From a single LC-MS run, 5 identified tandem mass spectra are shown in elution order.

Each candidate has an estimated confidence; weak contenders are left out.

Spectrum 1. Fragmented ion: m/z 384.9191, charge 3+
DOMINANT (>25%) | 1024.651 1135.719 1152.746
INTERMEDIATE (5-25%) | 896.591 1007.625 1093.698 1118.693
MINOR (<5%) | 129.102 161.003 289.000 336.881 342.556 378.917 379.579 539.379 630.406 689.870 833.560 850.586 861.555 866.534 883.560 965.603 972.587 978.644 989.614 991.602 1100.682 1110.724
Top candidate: RLPRKRAQK
Confidence in the match: good, 90%
Matched intensity: 41%
Stretches of unproven order: R1-L2, P3-R4, K5-K9
Peak annotations:
mz,ion
129.102,y1-H2O
378.917,precursor-H2O^3
630.406,y5
861.555,b7-NH3
866.534,y7-NH3
883.560,y7
989.614,b8-NH3
1152.746,precursor

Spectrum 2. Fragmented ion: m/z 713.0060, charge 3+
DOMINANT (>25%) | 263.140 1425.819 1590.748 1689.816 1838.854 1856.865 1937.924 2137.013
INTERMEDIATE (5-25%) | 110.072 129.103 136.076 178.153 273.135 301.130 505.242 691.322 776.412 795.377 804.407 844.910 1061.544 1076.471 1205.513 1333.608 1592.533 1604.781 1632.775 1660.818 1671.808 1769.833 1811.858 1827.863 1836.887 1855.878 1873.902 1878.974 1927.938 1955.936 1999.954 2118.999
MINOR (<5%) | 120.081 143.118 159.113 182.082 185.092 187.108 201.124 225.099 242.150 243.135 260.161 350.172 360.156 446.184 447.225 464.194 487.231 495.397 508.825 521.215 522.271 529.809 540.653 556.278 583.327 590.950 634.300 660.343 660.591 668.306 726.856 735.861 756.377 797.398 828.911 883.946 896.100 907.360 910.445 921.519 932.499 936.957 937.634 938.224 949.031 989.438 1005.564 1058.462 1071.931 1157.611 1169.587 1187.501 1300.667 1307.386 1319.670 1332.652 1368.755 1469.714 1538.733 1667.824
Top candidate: HYYGIGIKESSAYYHSVY
Confidence in the match: firm, 99%
Matched intensity: 61%
Stretches of unproven order: S11-Y13
Peak annotations:
mz,ion
110.072,immonium H
136.076,immonium Y
159.113,internal-SV-CO
182.082,y1
187.108,internal-SV
225.099,internal-HS
263.140,y2-H2O
273.135,a2
301.130,b2
350.172,y3-H2O
446.184,b3-H2O
464.194,b3
487.231,y4-H2O
505.242,y4
521.215,b4
522.271,b9-H2O^2
634.300,b5
668.306,y5
691.322,b6
776.412,a7
804.407,b7
932.499,b8
989.438,y8
1058.462,y9-H2O
1061.544,b9
1076.471,y9
1187.501,y10-H2O
1205.513,y10
1333.608,y11
1469.714,b13
1604.781,a14
1632.775,b14
1769.833,b15
1836.887,y16
1838.854,b16-H2O
1856.865,b16
1927.938,a17
1937.924,b17-H2O
1955.936,b17
1999.954,y17
2137.013,precursor

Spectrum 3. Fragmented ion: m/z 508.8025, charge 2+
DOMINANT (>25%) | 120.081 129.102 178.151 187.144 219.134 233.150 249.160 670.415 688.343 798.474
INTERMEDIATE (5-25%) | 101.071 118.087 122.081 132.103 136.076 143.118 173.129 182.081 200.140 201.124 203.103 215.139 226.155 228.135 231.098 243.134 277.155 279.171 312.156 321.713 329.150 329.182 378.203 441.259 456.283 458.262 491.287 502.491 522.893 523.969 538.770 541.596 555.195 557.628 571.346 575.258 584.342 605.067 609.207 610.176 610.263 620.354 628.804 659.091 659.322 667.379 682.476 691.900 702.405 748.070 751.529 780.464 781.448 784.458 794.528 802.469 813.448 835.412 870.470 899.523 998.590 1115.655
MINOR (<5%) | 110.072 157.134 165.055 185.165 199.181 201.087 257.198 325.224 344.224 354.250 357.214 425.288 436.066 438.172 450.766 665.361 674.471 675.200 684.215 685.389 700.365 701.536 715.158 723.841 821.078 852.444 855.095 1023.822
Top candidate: TLKDIVQTV
Confidence in the match: firm, 99%
Matched intensity: 26%
Stretches of unproven order: T1-L2, K3-D4
Peak annotations:
mz,ion
101.071,immonium Q
118.087,y1
187.144,a2
201.124,y2-H2O
215.139,b2
219.134,y2
325.224,b3-H2O
329.182,y3-H2O
357.214,internal-LKD
441.259,b8-H2O^2
456.283,internal-KDIV
458.262,b4
571.346,b5
670.415,b6
780.464,b7-H2O
781.448,b7-NH3
784.458,y7-H2O
798.474,b7
802.469,y7
899.523,b8

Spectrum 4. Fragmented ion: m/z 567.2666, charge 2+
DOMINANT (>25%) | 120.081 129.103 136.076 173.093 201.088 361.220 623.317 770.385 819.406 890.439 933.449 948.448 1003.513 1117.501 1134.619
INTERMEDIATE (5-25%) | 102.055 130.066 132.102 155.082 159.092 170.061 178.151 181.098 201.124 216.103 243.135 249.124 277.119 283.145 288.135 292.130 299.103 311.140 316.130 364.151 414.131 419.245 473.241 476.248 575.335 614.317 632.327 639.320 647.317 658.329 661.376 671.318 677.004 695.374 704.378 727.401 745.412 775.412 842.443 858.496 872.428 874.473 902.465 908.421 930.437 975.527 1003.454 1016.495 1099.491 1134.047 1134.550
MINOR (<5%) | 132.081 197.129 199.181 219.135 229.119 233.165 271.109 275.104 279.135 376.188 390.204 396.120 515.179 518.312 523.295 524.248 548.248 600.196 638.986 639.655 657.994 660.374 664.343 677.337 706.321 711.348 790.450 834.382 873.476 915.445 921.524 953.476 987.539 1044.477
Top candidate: AEYFFDSRV
Confidence in the match: firm, 99%
Matched intensity: 34%
Stretches of unproven order: A1-E2, S7-V9
Peak annotations:
mz,ion
102.055,immonium E
120.081,immonium F
136.076,immonium Y
173.093,a2
201.088,b2
361.220,y3
364.151,b3
476.248,y4
623.317,y5
770.385,y6
915.445,y7-H2O
933.449,y7
1044.477,y8-H2O

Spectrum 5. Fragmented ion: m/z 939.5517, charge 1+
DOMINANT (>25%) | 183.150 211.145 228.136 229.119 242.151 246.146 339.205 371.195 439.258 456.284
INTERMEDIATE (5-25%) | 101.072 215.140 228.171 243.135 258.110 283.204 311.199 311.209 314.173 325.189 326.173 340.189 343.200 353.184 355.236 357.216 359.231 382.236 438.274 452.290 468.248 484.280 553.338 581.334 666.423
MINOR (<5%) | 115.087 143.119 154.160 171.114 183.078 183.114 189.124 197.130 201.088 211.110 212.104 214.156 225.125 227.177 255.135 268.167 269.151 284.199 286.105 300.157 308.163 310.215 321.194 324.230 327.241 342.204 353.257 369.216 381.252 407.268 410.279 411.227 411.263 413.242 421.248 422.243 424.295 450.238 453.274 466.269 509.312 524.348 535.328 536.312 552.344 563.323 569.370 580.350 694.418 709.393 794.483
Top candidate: LEAGLPLQV
Confidence in the match: firm, 99%
Matched intensity: 65%
Stretches of unproven order: L1-E2, Q8-V9
Peak annotations:
mz,ion
101.072,immonium Q
215.140,a2
228.136,y2-H2O
242.151,internal-AGL
243.135,b2
246.146,y2
258.110,internal-EAG
268.167,internal-GLP
314.173,b3
324.230,internal-LPL
339.205,internal-PLQ
343.200,a4
353.184,b4-H2O
359.231,y3
371.195,b4
381.252,internal-GLPL
438.274,y4-H2O
439.258,y4-NH3
452.290,internal-LPLQ
456.284,y4
466.269,b5-H2O
484.280,b5
552.344,y5-NH3
553.338,a6
563.323,b6-H2O
569.370,y5
581.334,b6
666.423,a7
694.418,b7

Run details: This sample is of Homo sapiens origin. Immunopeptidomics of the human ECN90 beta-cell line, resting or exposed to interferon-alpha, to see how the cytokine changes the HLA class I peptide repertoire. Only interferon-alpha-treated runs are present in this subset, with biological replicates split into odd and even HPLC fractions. Sample details: strain: ECN90 beta-cell line; material: pancreatic beta cells; treatment: interferon-alpha; fraction: odd HPLC fractions pool. Note that the peptides were measured with no protease digestion. The instrument used was Q Exactive HF.